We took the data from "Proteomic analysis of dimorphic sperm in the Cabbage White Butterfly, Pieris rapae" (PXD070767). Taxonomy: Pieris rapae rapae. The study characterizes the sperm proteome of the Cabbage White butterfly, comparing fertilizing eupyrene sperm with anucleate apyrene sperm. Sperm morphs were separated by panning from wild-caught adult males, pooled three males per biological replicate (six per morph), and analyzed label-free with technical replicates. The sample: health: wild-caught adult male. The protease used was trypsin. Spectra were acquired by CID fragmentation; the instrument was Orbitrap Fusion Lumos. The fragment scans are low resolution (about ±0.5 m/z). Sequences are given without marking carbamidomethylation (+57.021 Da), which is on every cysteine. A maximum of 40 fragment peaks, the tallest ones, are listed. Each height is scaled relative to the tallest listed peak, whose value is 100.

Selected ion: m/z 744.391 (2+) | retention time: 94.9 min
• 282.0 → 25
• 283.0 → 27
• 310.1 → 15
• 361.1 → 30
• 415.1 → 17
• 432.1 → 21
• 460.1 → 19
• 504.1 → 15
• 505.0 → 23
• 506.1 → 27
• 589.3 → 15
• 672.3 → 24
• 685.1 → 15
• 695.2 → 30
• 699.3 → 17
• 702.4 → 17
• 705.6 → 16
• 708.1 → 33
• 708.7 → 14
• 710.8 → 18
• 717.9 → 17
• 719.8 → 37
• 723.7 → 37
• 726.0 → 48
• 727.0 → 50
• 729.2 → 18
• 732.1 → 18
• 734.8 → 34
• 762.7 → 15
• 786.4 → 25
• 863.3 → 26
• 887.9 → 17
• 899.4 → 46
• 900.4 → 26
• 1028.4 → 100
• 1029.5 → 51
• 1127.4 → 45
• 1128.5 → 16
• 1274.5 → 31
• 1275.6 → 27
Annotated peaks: y2 +YK at 310.1, y6 at 786.4, y7 +L at 899.4, y8 +E at 1028.4, y9 +V at 1127.4, y10 +F at 1274.5, y11^2 +N at 695.2, b3 +VNF at 361.1, b4 +V at 460.1, b5 +E at 589.3, b6 +L at 702.4, a4 at 432.1, y8+i at 1029.5, y9+i at 1128.5, y10+i at 1275.6
Leading candidate: VNFVELDTFLYK
Estimated confidence: confident
Other possibilities: nothing close
Mods: none; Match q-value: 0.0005; Neutral mass: 1486.767 Da; Residues the ladder does not order: D7-L10, Y11-K12